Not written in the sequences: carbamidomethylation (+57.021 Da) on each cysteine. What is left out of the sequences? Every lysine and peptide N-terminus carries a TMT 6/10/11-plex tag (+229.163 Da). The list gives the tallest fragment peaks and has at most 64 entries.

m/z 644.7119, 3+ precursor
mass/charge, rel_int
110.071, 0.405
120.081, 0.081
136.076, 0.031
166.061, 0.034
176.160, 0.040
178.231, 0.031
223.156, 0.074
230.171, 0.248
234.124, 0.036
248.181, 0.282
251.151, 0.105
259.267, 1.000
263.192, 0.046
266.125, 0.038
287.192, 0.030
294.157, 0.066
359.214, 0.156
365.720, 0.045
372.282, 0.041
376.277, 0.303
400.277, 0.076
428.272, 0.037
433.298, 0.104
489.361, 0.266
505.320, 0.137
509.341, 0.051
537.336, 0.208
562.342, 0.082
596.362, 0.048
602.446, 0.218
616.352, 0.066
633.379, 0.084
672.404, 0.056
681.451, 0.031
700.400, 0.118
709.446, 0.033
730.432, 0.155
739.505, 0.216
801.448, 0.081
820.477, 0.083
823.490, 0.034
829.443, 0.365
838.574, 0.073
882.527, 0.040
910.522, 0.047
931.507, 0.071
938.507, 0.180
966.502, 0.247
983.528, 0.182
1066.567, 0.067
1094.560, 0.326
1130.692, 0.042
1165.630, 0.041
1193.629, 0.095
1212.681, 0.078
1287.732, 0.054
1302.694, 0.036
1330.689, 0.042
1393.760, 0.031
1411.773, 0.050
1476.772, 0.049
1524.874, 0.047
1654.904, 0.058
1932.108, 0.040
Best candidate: GLHYEHQVHLLK
Conf.: 99%
Chemical formula: C84[13C]8H144N22[15N]2O21
Precursor mass error: -0.4 ppm
Intensity explained: 54%
Backbone bonds with an ion: 11 of 11
Taxon: Bacillus subtilis
Order not fixed by the main ion series: none
Interpreted peaks:
Imm-H: 110.071
Imm-Y: 136.076
internal LH-CO: 223.156
whole tag: 230.171
internal LH: 251.151
internal HQ: 266.125
b1: 287.192
a2: 372.282
y1: 376.277
b2: 400.277
y2: 489.361
a3: 509.341
b3: 537.336
y3: 602.446
a4: 672.404
b4: 700.400
y4: 739.505
a5: 801.448
b5: 829.443
y5: 838.574
a6: 938.507
b6: 966.502
a7: 1066.567
b7: 1094.560
a8: 1165.630
b8: 1193.629
a9: 1302.694
b9: 1330.689

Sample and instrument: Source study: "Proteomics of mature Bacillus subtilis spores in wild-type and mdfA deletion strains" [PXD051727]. Source organism: Bacillus subtilis PY79. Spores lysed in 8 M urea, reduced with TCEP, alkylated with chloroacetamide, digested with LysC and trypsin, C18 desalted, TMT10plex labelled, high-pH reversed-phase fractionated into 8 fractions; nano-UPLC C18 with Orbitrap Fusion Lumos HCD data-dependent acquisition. Recorded for this sample: strain: PY79; material: mature spores; extract: high pH reversed-phase peptide fraction; fraction: 5. The peptides result from digestion with trypsin.